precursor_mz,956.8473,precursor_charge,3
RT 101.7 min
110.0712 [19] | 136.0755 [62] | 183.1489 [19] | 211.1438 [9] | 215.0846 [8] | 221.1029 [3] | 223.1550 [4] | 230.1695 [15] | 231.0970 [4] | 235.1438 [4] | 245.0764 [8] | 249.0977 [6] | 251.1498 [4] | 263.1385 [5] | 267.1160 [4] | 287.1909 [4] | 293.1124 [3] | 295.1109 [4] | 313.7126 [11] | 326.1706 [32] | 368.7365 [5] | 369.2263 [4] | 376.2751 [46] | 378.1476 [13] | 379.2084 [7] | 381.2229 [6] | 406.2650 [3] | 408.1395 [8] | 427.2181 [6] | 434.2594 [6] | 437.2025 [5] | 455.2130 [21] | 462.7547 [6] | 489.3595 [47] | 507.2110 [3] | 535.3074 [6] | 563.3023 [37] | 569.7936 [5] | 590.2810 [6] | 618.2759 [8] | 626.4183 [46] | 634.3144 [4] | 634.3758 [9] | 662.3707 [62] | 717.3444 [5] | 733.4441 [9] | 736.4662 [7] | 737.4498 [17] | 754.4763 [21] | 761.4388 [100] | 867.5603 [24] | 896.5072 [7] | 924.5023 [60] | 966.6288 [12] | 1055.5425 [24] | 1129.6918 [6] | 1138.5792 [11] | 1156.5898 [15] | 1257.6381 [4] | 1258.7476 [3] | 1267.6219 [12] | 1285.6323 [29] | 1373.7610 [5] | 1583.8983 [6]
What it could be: {"[TMT6plex]-GFEVVYMTEPIDEYVIQHLK[TMT6plex]": "99%"}
PTMs: a TMT 6/10/11-plex tag on the N-terminus and a TMT 6/10/11-plex tag on K20; Elemental formula: C128[13C]8H208N26[15N]2O37S; Precursor error: +0.5 ppm; Matched intensity: 92%; Cleavages seen: 17 of 19; Protein: Heat shock protein 83 (Hsp83, P02828); Precursor neutral mass: 2867.520 Da
Matched peaks: [(761.4388, "b5"), (136.0755, "imm. Y"), (662.3707, "b4"), (924.5023, "b6"), (489.3595, "y2"), (376.2751, "y1"), (626.4183, "y3"), (563.3023, "b3"), (326.1706, "internal PID"), (1285.6323, "b9"), (867.5603, "y5"), (1055.5425, "b7"), (455.2130, "internal EPID"), (754.4763, "y4"), (183.1489, "internal PI-CO"), (110.0712, "imm. H"), (737.4498, "y4-NH3"), (230.1695, "whole tag"), (1156.5898, "b8"), (1267.6219, "b9-H2O"), (966.6288, "y6"), (1138.5792, "b8-H2O"), (313.7126, "y3 2+"), (634.3758, "a4"), (211.1438, "internal PI"), (733.4441, "a5"), (618.2759, "internal PIDEY"), (245.0764, "internal DE"), (408.1395, "internal DEY"), (736.4662, "y4-H2O"), (896.5072, "a6"), (379.2084, "internal IQH"), (535.3074, "a3"), (434.2594, "b2"), (1129.6918, "y7"), (1583.8983, "y11"), (263.1385, "internal VY"), (717.3444, "internal PIDEYV"), (1373.7610, "y9"), (267.1160, "internal YM-CO"), (235.1438, "internal VY-CO"), (231.0970, "internal TE"), (1257.6381, "a9"), (251.1498, "internal HL"), (287.1909, "b1"), (369.2263, "y4-NH3 2+"), (295.1109, "internal YM"), (223.1550, "internal HL-CO"), (406.2650, "a2"), (507.2110, "internal DEYV"), (293.1124, "internal EY")]

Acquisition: The origin of the sample is Drosophila melanogaster. Recorded for this sample: material: embryos; time: 18-24 h after egg laying; extract: anti-HA immunoprecipitation; mixed conditions: BRWD3-HA IP and Oregon-R control IP, 3 replicates each. Peptides were produced with trypsin as the protease. Recorded with HCD fragmentation (instrument: Orbitrap Fusion).